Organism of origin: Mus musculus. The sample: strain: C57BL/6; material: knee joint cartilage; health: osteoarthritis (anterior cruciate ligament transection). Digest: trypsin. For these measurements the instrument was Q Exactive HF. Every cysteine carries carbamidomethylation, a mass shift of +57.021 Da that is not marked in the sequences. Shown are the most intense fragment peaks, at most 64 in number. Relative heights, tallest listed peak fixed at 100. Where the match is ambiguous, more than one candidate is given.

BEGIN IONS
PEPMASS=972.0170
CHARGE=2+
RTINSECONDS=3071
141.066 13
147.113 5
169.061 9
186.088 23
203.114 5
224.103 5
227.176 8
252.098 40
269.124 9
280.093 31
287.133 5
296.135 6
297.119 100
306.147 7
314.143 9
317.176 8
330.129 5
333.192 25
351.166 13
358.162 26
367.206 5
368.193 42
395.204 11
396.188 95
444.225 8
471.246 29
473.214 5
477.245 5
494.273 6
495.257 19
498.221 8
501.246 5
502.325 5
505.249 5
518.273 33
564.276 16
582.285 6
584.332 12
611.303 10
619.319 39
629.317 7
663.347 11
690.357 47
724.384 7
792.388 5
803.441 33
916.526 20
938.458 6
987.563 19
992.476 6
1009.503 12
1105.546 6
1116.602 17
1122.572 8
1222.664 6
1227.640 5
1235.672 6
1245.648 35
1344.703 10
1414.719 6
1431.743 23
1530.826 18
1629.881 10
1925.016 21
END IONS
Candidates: unknown